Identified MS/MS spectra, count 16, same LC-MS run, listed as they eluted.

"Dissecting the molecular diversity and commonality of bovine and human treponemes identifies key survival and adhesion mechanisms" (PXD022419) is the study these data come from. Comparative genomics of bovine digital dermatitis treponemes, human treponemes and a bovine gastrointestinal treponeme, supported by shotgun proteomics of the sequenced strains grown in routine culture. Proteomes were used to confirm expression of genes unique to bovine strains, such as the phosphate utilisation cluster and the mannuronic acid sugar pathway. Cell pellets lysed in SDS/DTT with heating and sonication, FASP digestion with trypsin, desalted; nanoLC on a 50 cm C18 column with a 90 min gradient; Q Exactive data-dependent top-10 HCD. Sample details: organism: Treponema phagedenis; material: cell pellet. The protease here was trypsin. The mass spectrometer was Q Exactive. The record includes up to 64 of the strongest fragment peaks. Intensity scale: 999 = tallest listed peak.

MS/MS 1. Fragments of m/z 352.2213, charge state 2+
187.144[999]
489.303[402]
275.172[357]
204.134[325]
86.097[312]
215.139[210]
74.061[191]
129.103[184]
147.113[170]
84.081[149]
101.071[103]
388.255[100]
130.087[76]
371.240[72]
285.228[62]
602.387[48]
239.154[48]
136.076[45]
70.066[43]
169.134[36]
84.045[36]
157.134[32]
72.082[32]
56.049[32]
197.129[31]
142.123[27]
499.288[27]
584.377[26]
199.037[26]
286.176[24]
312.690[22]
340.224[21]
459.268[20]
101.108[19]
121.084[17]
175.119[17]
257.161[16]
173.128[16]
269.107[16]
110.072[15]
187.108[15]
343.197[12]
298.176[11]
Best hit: TLTLAGK
Chance of being right: 0.99
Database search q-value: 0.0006; Order taken from the database: none
Identified fragments:
74.061,a1
84.081,K-NH3 immonium
86.097,L/I immonium
101.108,K immonium
129.103,y1-H2O
130.087,y1-NH3
147.113,y1
187.108,y2-NH3
187.144,a2
197.129,b2-H2O
204.134,y2
215.139,b2
257.161,y3-H2O
275.172,y3
286.176,int TLA
298.176,b3-H2O
343.197,int TLAG
388.255,y4
489.303,y5
584.377,y6-H2O
602.387,y6

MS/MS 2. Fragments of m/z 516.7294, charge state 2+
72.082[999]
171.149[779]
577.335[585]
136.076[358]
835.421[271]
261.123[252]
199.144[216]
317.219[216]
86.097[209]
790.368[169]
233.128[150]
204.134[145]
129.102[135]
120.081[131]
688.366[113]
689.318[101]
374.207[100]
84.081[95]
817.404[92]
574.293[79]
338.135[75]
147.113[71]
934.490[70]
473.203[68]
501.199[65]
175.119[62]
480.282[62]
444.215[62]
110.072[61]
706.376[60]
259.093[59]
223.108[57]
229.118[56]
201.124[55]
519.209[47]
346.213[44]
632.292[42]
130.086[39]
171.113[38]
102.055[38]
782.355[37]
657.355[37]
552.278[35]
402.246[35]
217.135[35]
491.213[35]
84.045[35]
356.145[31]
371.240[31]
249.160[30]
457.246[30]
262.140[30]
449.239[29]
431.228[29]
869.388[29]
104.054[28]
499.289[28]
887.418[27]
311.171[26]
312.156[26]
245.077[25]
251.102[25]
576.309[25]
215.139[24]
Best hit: YSYDEIDK
Chance of being right: 0.90
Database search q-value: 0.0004; Order taken from the database: Y3-I6
Identified fragments:
84.045,E-H2O immonium
84.081,K-NH3 immonium
86.097,L/I immonium
102.055,E immonium
129.102,y1-H2O
130.086,y1-NH3
136.076,Y immonium
147.113,y1
223.108,a2
251.102,b2
262.140,y2
782.355,y6
869.388,y7
Probable second peptide in the scan: VVEEPYIGK/2 at m/z 517.28, with b2 199.144, y2 204.134, y3 317.219, y4 480.282, y5 577.335, y6 706.376, y7 835.421, y8 934.490

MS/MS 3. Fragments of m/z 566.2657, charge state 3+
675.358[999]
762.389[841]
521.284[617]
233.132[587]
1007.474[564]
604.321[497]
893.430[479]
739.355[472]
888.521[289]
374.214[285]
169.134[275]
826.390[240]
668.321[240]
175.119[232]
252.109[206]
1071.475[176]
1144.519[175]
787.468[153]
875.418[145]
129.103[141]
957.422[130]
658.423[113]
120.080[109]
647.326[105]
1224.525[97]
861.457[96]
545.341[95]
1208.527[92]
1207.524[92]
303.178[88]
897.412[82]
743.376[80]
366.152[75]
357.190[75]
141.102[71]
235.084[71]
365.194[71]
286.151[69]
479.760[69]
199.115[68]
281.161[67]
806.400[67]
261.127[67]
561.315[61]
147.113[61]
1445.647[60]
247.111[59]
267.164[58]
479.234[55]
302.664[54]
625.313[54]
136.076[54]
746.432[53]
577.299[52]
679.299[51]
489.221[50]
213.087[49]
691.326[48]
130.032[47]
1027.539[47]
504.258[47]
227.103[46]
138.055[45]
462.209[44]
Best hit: M[Oxidation]IINHNM[Oxidation]SSLYADR
Chance of being right: 0.90
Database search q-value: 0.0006; Order taken from the database: M1-I2, N4-H5, M7-D13
Identified fragments:
136.076,Y immonium
175.119,y1
233.132,a2
261.127,b2
374.214,b3
561.315,b5-CH4SO
625.313,b5
675.358,b6-CH4SO
739.355,b6

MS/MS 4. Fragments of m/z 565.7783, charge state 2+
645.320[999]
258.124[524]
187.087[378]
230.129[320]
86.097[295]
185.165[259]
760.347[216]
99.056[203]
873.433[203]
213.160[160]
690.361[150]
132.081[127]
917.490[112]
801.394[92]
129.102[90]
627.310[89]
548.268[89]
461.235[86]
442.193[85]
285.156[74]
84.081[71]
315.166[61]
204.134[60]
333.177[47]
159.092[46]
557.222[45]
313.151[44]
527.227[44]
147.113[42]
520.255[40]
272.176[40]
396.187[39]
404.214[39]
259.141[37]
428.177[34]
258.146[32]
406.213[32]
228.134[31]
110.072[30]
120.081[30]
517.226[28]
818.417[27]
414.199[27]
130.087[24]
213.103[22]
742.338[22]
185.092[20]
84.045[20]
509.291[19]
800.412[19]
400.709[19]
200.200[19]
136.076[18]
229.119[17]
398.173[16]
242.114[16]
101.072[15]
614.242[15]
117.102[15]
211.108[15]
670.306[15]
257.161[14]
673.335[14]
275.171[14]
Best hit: AWIDPSGAEGK
Chance of being right: 0.99
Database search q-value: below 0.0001; Protein: Oligopeptidase F (pepF, A0A0B7GXV6); Order taken from the database: A1-W2
Identified fragments:
84.045,E-H2O immonium
84.081,K-NH3 immonium
86.097,L/I immonium
129.102,y1-H2O
130.087,y1-NH3
147.113,y1
159.092,W immonium
185.092,int PS
204.134,y2
229.119,int ID
230.129,a2
242.114,int PSG
258.124,b2
313.151,int PSGA
315.166,y3-H2O
333.177,y3
404.214,y4
442.193,int PSGAE
461.235,y5
548.268,y6
627.310,y7-H2O
645.320,y7
742.338,y8-H2O
760.347,y8
873.433,y9
Probable second peptide in the scan: VIVQGLNMQK/2 at m/z 565.32, with b2 213.160, y2 275.171, y3 406.213, y4 520.255, y6 690.361, y7 818.417, y8 917.490

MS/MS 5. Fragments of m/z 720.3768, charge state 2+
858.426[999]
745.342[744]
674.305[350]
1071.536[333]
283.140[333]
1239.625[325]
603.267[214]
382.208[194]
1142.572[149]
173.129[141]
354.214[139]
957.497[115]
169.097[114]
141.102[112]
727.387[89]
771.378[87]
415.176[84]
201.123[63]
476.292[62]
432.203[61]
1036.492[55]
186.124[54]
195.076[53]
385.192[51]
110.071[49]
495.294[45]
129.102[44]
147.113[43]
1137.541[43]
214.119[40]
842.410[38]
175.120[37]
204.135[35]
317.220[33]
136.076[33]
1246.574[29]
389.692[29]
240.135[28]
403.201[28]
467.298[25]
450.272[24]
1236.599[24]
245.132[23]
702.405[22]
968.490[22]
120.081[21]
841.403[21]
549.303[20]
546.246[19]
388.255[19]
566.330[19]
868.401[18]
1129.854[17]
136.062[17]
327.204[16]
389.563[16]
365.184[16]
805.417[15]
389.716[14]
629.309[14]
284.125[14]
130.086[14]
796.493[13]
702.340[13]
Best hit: SIPANVLAAGNPC[Carbamidomethyl]R
Chance of being right: 0.99
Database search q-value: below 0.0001; Protein: Acetyltransferase (FUT82_09770, A0A0B7GVJ7); Order taken from the database: S1-I2, P12-C13
Identified fragments:
141.102,int PA-CO
169.097,int PA
173.129,a2
175.120,y1
186.124,int NV-CO
201.123,b2
214.119,int NV
283.140,int PAN
327.204,int NVL
382.208,int PANV
415.176,y3-NH3
432.203,y3
495.294,int PANVL
546.246,y4
566.330,int PANVLA
603.267,y5
674.305,y6
745.342,y7
841.403,y8-NH3
858.426,y8
957.497,y9
1071.536,y10
1142.572,y11
1239.625,y12

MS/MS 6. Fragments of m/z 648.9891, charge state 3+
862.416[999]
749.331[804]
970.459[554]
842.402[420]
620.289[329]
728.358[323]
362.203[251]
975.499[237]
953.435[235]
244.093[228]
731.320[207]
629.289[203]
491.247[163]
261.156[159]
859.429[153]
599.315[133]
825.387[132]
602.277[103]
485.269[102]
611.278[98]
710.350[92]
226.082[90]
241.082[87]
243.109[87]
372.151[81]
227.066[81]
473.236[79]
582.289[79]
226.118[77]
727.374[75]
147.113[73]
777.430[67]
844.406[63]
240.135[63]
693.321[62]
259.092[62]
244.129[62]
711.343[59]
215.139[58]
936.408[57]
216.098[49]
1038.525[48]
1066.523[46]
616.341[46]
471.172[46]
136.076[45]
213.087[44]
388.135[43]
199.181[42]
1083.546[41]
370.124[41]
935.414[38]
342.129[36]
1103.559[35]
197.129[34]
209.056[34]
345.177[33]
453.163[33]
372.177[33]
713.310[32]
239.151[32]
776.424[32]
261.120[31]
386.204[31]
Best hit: DQQKEVNQLIEEETNK
Chance of being right: 0.99
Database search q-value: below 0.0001; Order taken from the database: D1-Q2, K4-E5
Identified fragments:
147.113,y1
216.098,a2
226.082,b2-H2O
227.066,b2-NH3
241.082,int EE-H2O
243.109,int NQ
244.093,b2
244.129,y2-NH3
259.092,int EE
261.156,y2
345.177,y3-NH3
362.203,y3
370.124,int EEE-H2O
372.151,b3
372.177,int IEE
386.204,int QKE
388.135,int EEE
473.236,y4-H2O
485.269,int QKEV
491.247,y4
602.277,y5-H2O
611.278,b5-H2O
620.289,y5
629.289,b5
710.350,b6-H2O
728.358,b6
731.320,y6-H2O
749.331,y6
842.402,b7
844.406,y7-H2O
862.416,y7
953.435,b8-NH3
970.459,b8
975.499,y8
1066.523,b9-NH3
1083.546,b9
1103.559,y9

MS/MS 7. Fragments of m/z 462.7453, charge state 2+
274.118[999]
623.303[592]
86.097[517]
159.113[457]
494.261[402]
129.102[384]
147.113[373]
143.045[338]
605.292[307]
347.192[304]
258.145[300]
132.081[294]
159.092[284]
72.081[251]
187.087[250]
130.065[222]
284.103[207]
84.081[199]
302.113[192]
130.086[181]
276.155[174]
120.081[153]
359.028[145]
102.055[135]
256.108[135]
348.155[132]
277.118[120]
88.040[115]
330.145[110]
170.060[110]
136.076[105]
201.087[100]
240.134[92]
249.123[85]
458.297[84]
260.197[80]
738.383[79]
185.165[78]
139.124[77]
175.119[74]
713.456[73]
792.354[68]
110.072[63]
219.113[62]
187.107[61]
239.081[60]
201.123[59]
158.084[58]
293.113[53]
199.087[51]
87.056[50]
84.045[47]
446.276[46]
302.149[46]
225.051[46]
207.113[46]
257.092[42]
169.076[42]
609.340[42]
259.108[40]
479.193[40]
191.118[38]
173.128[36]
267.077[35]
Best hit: SVEYWLK
Chance of being right: 0.99
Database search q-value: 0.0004; Protein: L-ascorbate 6-phosphate lactonase (ulaG, A0A0B7GSZ2); Order taken from the database: S1-V2
Identified fragments:
72.081,V immonium
84.045,E-H2O immonium
84.081,K-NH3 immonium
86.097,L/I immonium
102.055,E immonium
129.102,y1-H2O
130.086,y1-NH3
136.076,Y immonium
147.113,y1
159.092,W immonium
159.113,a2
187.107,b2
260.197,y2
446.276,y3
479.193,int EYW
609.340,y4
738.383,y5

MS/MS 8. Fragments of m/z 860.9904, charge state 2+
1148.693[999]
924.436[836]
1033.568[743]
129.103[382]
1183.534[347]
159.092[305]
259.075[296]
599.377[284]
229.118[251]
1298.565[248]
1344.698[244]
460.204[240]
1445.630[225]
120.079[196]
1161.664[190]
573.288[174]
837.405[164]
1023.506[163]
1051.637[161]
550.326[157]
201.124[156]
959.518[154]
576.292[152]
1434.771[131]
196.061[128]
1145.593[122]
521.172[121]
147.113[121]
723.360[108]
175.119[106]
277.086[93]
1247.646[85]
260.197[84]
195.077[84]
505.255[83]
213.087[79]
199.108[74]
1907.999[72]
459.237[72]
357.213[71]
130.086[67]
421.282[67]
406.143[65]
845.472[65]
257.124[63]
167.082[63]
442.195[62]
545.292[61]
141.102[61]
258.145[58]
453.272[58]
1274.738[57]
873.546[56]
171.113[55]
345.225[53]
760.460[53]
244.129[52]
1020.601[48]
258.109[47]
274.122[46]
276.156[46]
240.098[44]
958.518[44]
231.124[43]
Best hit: SEKDLPPLIEPIIEK
Chance of being right: 0.90
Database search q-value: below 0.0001; Protein: Protein translocase subunit SecD (secD, A0A0B7H0V4); Order taken from the database: S1-D4, P7-E10, P11-I13
Identified fragments:
129.103,y1-H2O
130.086,y1-NH3
147.113,y1
258.145,y2-H2O
276.156,y2
357.213,int KDL
421.282,int LPPL
442.195,b4-H2O
453.272,int PLIE
460.204,b4
545.292,a5
550.326,int PPLIE
573.288,b5
599.377,y5
1051.637,y9
1148.693,y10
Probable second peptide in the scan: EM[Oxidation]FDC[Carbamidomethyl]VSNFAC[Carbamidomethyl]GLR/2 at m/z 861.36, with y1 175.119, b2 277.086, y3 345.225, y4 505.255, y5 576.292, y6 723.360, y7 837.405, y8 924.436, y9 1023.506, y10 1183.534, y11 1298.565, y12 1445.630

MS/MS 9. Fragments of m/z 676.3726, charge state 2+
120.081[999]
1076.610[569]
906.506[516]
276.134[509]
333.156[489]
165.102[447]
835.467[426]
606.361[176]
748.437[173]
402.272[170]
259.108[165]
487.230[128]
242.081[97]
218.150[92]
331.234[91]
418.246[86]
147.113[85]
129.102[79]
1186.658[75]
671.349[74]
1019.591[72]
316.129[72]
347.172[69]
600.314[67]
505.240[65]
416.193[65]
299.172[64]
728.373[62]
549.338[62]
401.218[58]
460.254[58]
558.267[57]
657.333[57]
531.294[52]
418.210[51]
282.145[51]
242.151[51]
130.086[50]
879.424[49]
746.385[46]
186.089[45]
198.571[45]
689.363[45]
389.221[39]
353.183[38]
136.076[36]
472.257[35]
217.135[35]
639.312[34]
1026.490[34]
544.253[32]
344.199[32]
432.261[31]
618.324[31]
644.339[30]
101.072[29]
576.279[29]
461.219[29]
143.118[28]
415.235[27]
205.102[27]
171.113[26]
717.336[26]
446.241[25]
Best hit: FQGLASAAGFALAK
Chance of being right: 0.99
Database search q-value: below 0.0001; Protein: Phosphoenolpyruvate-protein phosphotransferase (ptsI, A0A0B7GSZ7); Order taken from the database: F1-Q2
Identified fragments:
101.072,Q immonium
120.081,F immonium
129.102,y1-H2O
130.086,y1-NH3
143.118,int GL-CO
147.113,y1
171.113,int GL
186.089,int QG
218.150,y2
242.151,int GLA
259.108,b2-NH3
276.134,b2
299.172,int QGL
316.129,b3-NH3
331.234,y3
333.156,b3
347.172,int AAGF
389.221,int GFAL
402.272,y4
418.246,a4
446.241,b4
549.338,y5
606.361,y6
657.333,b7-H2O
728.373,b8-H2O
746.385,b8
748.437,y8
835.467,y9
906.506,y10
1019.591,y11
1076.610,y12
1186.658,y13-H2O

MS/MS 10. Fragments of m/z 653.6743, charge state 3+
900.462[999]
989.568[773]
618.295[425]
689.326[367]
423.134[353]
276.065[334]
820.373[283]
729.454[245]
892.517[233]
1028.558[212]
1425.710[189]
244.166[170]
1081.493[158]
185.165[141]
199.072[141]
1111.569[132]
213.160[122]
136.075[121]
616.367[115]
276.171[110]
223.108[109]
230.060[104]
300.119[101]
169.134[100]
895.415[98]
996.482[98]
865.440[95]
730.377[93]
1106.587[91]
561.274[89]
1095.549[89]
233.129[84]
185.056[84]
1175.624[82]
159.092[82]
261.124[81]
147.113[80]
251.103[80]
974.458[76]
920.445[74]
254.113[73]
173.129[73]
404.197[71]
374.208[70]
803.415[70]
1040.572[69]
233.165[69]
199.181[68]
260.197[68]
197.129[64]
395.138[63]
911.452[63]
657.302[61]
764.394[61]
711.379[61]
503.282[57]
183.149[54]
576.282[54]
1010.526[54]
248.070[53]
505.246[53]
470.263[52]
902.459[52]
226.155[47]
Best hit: LGGQIVGSISGAVMAGGSQNR
Chance of being right: 0.90
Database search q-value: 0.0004; Order taken from the database: L1-A12, G17-R21
Identified fragments:
561.274,y5
618.295,y6
689.326,y7
820.373,y8
1040.572,b12
Probable second peptide in the scan: C[Carbamidomethyl]DFISYFKPINATC[Carbamidomethyl]PK/3 at m/z 654.32, with y1 147.113, y2 244.166, b2 276.065, y3 404.197, b3 423.134, y4 505.246, y5 576.282, y8 900.462, y9 1028.558, y10 1175.624, y12 1425.710

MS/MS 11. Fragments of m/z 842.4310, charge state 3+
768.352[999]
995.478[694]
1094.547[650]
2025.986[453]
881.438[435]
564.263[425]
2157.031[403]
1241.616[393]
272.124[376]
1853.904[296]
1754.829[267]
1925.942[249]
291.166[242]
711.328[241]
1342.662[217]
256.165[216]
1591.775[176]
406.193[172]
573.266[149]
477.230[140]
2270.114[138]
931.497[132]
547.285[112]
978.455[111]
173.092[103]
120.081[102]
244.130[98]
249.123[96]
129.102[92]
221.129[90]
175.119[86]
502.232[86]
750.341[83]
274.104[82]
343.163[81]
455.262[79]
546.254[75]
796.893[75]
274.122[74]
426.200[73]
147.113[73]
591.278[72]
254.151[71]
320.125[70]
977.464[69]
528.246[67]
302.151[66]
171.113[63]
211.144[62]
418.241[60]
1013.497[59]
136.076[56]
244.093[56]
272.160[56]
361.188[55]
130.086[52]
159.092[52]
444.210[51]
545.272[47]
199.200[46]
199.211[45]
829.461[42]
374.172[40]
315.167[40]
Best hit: AAILMTAVYPAFTEDRIDETAAR
Chance of being right: 0.90
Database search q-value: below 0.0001; Protein: Valine--tRNA ligase (valS, A0A0B7H1N8); Order taken from the database: A1-I3, T6-A7, P10-D15, R16-D18, T20-A22
Identified fragments:
120.081,F immonium
136.076,Y immonium
175.119,y1
244.130,int TAA
254.151,int TAV-H2O
256.165,b3
272.160,int TAV
418.241,y4
546.254,int PAFTE
547.285,y5
931.497,y8
1013.497,y18 2+
1591.775,y14
1754.829,y15
1853.904,y16
2025.986,y18
2157.031,y19
2270.114,y20

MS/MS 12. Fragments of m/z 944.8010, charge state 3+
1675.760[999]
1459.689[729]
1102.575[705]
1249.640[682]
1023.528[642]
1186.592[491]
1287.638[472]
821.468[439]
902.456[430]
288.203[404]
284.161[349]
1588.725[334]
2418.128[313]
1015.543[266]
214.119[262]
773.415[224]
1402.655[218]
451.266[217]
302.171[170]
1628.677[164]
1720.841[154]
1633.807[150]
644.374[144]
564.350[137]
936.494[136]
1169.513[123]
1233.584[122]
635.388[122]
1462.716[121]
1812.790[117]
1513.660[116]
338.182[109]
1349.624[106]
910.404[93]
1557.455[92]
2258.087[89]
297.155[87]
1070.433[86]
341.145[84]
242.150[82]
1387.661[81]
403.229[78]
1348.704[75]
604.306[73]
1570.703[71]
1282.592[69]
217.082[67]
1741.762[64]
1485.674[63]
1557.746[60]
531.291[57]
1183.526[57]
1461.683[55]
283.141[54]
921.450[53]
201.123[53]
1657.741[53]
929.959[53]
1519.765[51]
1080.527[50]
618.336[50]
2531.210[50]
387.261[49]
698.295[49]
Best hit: TSLIC[Carbamidomethyl]VETAHSNGNVFSIEELQDIR
Chance of being right: 0.99
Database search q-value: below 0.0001; Order taken from the database: T1-L3, V6-H10, G13-N14, I24-R25
Identified fragments:
284.161,b3-H2O
288.203,y2
302.171,b3
403.229,y3
531.291,y4
644.374,y5
773.415,y6
902.456,y7
1015.543,y8
1102.575,y9
1249.640,y10
1348.704,y11
1519.765,y13
1633.807,y14
1720.841,y15
2258.087,y20
2418.128,y21
2531.210,y22
Probable second peptide in the scan: AGLQPGADISIALDC[Carbamidomethyl]ASSELFDEGDRK/3 at m/z 945.79, with b3 242.150, y5 604.306, y11 1282.592, y13 1513.660, y14 1628.677, y15 1741.762

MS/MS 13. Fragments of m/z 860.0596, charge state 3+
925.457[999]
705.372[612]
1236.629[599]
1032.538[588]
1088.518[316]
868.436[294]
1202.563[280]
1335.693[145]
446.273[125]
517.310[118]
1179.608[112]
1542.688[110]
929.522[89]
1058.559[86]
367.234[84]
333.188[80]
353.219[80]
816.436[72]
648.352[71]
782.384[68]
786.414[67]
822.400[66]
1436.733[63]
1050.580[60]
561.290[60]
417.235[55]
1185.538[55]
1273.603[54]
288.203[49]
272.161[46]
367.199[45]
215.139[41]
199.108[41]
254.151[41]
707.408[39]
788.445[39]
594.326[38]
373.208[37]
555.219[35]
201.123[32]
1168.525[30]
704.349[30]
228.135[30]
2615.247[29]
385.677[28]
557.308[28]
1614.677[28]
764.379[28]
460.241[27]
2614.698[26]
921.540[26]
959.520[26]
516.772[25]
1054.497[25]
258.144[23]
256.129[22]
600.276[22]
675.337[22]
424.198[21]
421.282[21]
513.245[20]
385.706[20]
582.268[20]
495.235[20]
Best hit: GPTWASSLFEDNANYGYGMALGTR
Chance of being right: 0.99
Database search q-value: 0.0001; Protein: Pyruvate:ferredoxin (Flavodoxin) oxidoreductase (nifJ, A0AAE6IUL6); Order taken from the database: G1-T3, W4-A5, S7-N12, G22-R24
Identified fragments:
199.108,int PT
201.123,int SL
228.135,a3
254.151,int LGT-H2O
256.129,b3
272.161,int LGT
333.188,y3
424.198,b4-H2O
446.273,y4
495.235,b5-H2O
513.245,b5
517.310,y5
582.268,b6-H2O
600.276,b6
648.352,y6
705.372,y7
782.384,b8-H2O
868.436,y8
925.457,y9
1088.518,y10
1185.538,y11-NH3
1202.563,y11
1273.603,y12
1614.677,y15-NH3
Probable second peptide in the scan: LGITVGFPLFNTSPEK/2 at m/z 860.47, with y3 373.208, y4 460.241, y5 561.290, y7 822.400, y9 1032.538, y10 1179.608, y11 1236.629, y12 1335.693

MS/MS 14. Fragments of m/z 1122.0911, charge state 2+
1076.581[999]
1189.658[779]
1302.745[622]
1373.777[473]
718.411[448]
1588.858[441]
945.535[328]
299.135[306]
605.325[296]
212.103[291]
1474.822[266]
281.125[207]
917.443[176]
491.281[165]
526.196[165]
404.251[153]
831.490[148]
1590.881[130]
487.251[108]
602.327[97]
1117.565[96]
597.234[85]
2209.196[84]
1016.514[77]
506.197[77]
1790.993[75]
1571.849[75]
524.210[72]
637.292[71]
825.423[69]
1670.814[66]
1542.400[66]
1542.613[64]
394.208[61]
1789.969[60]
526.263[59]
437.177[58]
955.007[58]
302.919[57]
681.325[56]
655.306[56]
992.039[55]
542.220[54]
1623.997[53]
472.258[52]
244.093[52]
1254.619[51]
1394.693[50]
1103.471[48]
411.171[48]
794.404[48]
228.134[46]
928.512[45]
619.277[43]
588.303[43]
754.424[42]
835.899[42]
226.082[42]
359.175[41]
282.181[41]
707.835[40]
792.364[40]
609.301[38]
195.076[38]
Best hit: ENPNSLNTALIMNILNSSGIK
Chance of being right: 0.99
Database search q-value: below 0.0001; Protein: DUF342 domain-containing protein (FUT82_06145, A0A0B7GQR1); Order taken from the database: E1-N2, P3-S5, S18-K21
Identified fragments:
212.103,int NP
226.082,b2-H2O
228.134,int LN
244.093,b2
281.125,int PNS-H2O
299.135,int PNS
359.175,int IMN
404.251,y4
437.177,b4-H2O
472.258,int LIMN
491.281,y5
524.210,b5-H2O
526.263,int PNSLN
542.220,b5
588.303,y6-NH3
605.325,y6
637.292,b6-H2O
655.306,b6
718.411,y7
831.490,y8
928.512,y9-NH3
945.535,y9
992.039,y19-NH3 2+
1076.581,y10
1189.658,y11
1302.745,y12
1373.777,y13
1474.822,y14
1571.849,y15-NH3
1588.858,y15

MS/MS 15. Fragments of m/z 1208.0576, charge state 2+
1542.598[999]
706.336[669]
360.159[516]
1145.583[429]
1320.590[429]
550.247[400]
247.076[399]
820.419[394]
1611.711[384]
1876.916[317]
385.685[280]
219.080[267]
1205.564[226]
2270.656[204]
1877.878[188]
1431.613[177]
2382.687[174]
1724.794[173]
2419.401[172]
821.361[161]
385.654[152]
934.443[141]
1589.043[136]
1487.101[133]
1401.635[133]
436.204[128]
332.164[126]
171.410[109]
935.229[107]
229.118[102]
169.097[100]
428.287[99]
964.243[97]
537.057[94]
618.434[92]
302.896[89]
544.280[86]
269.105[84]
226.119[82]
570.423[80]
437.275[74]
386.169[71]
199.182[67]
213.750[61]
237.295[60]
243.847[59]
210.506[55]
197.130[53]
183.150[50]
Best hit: DMLIAM[Oxidation]LYQDAAELDGVNSSDK
Chance of being right: 0.99
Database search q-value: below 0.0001; Protein: FTR1 family iron permease (FUT82_07540, A0A0B7H0Z9); Order taken from the database: D1-M2, I4-A5, Y8-Q9, A11-E13, G16-V17, S19-K22
Identified fragments:
219.080,a2
229.118,int LD
247.076,b2
332.164,a3
360.159,b3
386.169,int QDAA
436.204,y4
544.280,b5
550.247,y5
706.336,y7
821.361,y8
934.443,y9
1205.564,y12
1320.590,y13
1431.613,y14-NH3
1611.711,y15
1724.794,y16

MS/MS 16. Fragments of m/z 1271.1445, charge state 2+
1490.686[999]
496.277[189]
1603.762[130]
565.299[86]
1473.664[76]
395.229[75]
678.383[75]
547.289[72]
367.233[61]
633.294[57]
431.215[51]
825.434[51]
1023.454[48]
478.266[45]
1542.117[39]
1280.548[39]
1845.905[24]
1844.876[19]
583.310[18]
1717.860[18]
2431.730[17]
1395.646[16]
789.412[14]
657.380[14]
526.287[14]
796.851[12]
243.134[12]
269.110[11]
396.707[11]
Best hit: [Gln->pyro-Glu]-QLGITSLELLPIQEFNENENTR
Chance of being right: 0.90
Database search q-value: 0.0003; Protein: Glycogen debranching protein GlgX (glgX, A0A0B7GWI8); Order taken from the database: Q1-I4, P11-I12, Q13-E14, F15-E17, N18-R22
Identified fragments:
243.134,int LE
367.233,a4
395.229,b4
431.215,int TSLE
478.266,b5-H2O
496.277,b5
565.299,b6-H2O
583.310,b6
633.294,y5
678.383,b7-H2O
825.434,b8
1023.454,y8
1280.548,y10
1473.664,y12-NH3
1490.686,y12
1603.762,y13
1845.905,y15